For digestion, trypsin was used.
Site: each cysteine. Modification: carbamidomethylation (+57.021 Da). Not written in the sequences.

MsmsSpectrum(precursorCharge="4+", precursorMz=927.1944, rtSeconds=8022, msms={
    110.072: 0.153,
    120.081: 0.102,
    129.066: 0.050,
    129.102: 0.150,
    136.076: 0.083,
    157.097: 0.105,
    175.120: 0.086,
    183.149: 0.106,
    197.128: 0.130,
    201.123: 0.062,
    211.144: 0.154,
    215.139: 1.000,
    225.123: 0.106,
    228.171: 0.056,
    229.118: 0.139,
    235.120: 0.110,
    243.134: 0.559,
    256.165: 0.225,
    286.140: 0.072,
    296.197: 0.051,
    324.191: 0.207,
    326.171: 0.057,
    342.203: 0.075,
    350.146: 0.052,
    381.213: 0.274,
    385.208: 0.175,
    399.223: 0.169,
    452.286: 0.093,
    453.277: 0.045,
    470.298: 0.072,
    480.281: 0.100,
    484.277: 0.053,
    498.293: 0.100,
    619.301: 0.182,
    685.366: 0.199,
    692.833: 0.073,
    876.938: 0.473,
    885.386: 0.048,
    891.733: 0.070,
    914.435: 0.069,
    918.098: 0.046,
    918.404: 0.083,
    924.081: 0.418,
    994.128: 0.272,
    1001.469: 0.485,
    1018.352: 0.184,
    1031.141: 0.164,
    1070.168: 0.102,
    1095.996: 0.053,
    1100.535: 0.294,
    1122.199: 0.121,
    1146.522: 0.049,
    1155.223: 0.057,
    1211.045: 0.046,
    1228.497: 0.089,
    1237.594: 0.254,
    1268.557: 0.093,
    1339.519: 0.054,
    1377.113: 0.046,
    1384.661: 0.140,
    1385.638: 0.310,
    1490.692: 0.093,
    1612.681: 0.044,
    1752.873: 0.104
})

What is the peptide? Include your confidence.
- EIVGVVEPLPHDETYCDPASLFHVSNDYSFIR, 99%

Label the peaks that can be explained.
- 175.120: y1
- 685.366: y5
- 914.435: y7
- 1001.469: y8
- 1100.535: y9
- 1237.594: y10
- 619.301: y10^2+
- 1384.661: y11
- 692.833: y11^2+
- 1752.873: y15
- 876.938: y15^2+
- 1095.996: y18^2+
- 1146.522: y19^2+
- 1211.045: y20^2+
- 1268.557: y21^2+
- 891.733: y22^3+
- 924.081: y23^3+
- 1490.692: y25^2+
- 994.128: y25^3+
- 1070.168: y27^3+
- 1122.199: y29^3+
- 1155.223: y30^3+
- 243.134: b2
- 342.203: b3
- 399.223: b4
- 498.293: b5
- 1377.113: y23-NH3^2+
- 225.123: b2-H2O
- 324.191: b3-H2O
- 381.213: b4-H2O
- 480.281: b5-H2O
- 215.139: a2
- 470.298: a5
- 129.102: int. VG-CO
- 157.097: int. VG
- 183.149: int. PL-CO
- 201.123: int. SL
- 211.144: int. PL
- 229.118: int. VE
- 235.120: int. PH
- 256.165: int. VGV
- 326.171: int. VEP
- 350.146: int. PHD
- 385.208: int. GVVE
- 110.072: Imm-H
- 120.081: Imm-F
- 136.076: Imm-Y

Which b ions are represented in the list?
b2, b3, b4 and b5.